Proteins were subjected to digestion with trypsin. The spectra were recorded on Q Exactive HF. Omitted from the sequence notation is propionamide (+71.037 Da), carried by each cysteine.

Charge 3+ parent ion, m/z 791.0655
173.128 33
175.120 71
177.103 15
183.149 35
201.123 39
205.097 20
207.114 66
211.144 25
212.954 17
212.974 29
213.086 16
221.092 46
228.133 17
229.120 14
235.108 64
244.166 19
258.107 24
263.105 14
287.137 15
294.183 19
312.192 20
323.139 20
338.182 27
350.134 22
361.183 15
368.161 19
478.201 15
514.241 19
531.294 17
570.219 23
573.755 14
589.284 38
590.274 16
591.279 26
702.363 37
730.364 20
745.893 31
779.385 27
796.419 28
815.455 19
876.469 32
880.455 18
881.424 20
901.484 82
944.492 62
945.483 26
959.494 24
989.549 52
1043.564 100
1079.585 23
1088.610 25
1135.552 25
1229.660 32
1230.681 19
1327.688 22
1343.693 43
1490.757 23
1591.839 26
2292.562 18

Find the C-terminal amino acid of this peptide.
Residue: arginine (R).

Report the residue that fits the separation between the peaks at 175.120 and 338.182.
The distance between the peaks is 163.062, which fits the residue mass of tyrosine (Y), 163.063.

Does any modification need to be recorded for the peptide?
No modifications to list.

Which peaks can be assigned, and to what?
y1 175.120 | y2 338.182 | y4 589.284 | y5 702.363 | y6 815.455 | y7 944.492 | y8 1043.564 | y10 1229.660 | y11 1343.693 | y12 1490.757 | y12^2 745.893 | y13 1591.839 | y13^2 796.419 | y15^2 901.484 | b2 221.092 | b3 368.161 | b5 570.219 | int(GF-CO) 177.103 | int(PL-CO) 183.149 | int(VE-CO) 201.123 | int(GF) 205.097 | int(FS-CO) 207.114 | int(PL) 211.144 | int(DP) 213.086 | int(IN) 228.133 | int(VE) 229.120 | int(FS) 235.108 | int(PLT-H2O) 294.183 | int(PLT) 312.192 | int(FSD) 350.134

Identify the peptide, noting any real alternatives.
YGFSDPLTFNSVVELINHYR
Match confidence: 0.99
Not ruled out: none found

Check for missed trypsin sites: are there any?
Count: 0.

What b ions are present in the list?
b2, b3 and b5.

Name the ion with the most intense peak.
m/z 1043.564 is y8: the last 8 residues (VELINHYR), charge 1+.

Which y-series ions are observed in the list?
y1, y2, y4, y5, y6, y7, y8, y10, y11, y12, y13 and y15.